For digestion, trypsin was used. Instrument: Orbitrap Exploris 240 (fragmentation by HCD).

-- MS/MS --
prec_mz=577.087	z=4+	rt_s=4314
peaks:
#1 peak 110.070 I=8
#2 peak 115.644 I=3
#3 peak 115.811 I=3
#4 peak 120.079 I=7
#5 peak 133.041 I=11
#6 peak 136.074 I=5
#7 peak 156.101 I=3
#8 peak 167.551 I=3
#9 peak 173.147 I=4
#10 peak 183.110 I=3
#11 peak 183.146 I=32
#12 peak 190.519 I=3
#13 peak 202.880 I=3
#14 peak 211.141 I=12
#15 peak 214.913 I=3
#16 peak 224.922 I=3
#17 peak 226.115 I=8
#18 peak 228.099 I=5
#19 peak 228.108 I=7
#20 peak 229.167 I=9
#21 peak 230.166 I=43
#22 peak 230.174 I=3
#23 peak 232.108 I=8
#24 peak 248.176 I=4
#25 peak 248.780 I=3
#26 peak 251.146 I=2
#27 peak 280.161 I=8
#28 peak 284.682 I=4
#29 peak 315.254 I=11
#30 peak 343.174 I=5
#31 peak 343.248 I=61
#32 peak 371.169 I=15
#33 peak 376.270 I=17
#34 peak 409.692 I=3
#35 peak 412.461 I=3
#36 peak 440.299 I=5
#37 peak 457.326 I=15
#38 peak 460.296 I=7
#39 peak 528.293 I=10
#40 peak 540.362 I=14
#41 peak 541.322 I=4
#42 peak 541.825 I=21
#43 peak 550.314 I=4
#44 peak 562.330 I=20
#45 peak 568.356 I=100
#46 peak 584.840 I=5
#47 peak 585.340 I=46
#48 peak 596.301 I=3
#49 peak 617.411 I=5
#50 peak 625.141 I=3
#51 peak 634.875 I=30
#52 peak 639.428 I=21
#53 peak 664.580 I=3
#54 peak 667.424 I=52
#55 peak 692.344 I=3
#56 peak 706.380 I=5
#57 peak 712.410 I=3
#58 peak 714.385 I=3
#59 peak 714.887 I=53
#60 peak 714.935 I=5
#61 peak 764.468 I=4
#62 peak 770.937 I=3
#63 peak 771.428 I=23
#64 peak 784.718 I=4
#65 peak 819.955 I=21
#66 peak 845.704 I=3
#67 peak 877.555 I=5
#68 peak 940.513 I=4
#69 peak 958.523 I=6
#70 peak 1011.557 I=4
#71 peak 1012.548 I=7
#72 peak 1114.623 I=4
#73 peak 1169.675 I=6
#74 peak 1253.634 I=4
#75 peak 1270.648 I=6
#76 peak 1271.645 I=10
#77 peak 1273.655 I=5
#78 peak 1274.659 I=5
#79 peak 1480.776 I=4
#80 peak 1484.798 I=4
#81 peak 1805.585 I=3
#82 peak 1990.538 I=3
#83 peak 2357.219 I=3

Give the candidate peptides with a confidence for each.
- [+229.1629]-IPQVPLC[+57.0215]VSYK[+229.1629]GEK[+229.1629] (0.99)

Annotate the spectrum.
133.04: imm. C(cam) | 136.07: imm. Y | 183.15: internal-PL-CO | 211.14: internal-PL | 226.12: internal-PQ | 230.17: tag ion | 315.25: a(1) | 343.25: b(1) | 371.17: internal-PLC[+57.0215] | 376.27: y(1) | 440.30: b(2) | 460.30: y(4)++ | 540.36: a(3) | 541.83: y(5)++ | 562.33: y(3) | 568.36: b(3) | 585.34: y(6)++ | 634.88: y(7)++ | 639.43: a(4) | 667.42: b(4) | 706.38: y(8)-NH3++ | 714.89: y(8)++ | 764.47: b(5) | 771.43: y(9)++ | 819.96: y(10)++ | 877.56: b(6) | 1169.68: y(6)

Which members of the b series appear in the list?
b1, b2, b3, b4, b5 and b6.

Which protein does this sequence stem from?
Bridge-like lipid transfer protein family member 2 (Bltp2, Q5SYL3), residues 2120 to 2133.